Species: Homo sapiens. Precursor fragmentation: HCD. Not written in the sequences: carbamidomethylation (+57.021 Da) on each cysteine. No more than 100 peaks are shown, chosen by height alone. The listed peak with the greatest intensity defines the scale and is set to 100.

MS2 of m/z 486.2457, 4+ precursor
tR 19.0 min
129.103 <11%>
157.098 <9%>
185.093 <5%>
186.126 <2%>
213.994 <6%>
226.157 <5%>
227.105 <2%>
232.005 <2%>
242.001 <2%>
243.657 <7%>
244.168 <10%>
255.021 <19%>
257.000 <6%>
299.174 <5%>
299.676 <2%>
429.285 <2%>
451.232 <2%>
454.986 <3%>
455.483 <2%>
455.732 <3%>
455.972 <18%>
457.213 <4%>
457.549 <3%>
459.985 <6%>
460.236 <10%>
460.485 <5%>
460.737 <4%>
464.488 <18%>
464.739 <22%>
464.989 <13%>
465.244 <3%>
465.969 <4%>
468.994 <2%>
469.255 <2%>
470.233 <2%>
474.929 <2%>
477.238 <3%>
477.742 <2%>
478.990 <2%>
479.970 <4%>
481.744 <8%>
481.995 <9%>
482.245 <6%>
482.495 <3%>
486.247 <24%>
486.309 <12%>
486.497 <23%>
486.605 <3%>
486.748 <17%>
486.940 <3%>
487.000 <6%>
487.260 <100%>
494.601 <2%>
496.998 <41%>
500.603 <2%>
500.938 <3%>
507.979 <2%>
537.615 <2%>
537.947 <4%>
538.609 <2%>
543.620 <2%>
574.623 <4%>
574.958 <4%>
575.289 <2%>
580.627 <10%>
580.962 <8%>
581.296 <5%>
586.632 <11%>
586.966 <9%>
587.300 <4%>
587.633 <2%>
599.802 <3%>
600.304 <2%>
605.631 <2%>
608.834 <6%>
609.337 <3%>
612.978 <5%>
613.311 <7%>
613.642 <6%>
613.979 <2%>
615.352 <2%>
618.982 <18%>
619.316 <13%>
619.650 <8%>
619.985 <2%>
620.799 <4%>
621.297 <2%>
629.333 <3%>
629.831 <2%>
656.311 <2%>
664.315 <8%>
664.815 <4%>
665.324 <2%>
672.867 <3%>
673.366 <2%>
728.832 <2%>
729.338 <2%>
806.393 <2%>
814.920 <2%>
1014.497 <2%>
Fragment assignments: 244.168 [y2+ +PK], 429.285 [y4+ +GK], 243.657 [y5++ +G], 615.352 [y6+ +E], 629.333 [y11++], 500.603 [y13+++ +NK], 814.920 [y14++ +E], 543.620 [y14+++], 586.632 [y15+++ +E], 618.982 [y16+++ +P], 464.488 [y16++++], 185.093 [b2+ +SP], 664.315 [b11++], 728.832 [b12++ +E], 129.103 [y1-H2O+], 226.157 [y2-H2O+], 299.174 [y6-H2O++], 157.098 [a2+], 481.744 [precursor-H2O++++], 481.995 [precursor-NH3++++], 486.247 [precursor++++], 299.676 [y6-H2O++ M+1], 464.739 [y16++++ M+1], 464.989 [y16++++ M+2], 465.244 [y16++++ M+3], 482.245 [precursor-NH3++++ M+1], 482.495 [precursor-NH3++++ M+2], 486.497 [precursor++++ M+1], 486.748 [precursor++++ M+2], 487.000 [precursor++++ M+3], 500.938 [y13+++ M+1], 586.966 [y15+++ M+1], 587.300 [y15+++ M+2], 587.633 [y15+++ M+3], 619.316 [y16+++ M+1], 619.650 [y16+++ M+2], 619.985 [y16+++ M+3], 629.831 [y11++ M+1], 664.815 [b11++ M+1], 729.338 [b12++ M+1]
Candidate: SPEENKERVEEEGGKPK
Reliability: high
Mods: none | Monoisotopic mass: 1940.9439 Da | Intensity explained: 45% | Backbone bonds with an ion: 9 of 16 | Taxon: Homo sapiens | Measured neutral mass: 1940.954 Da | Order not shown by the fragments: N5-K6, E7-E11, G14-K15, P16-K17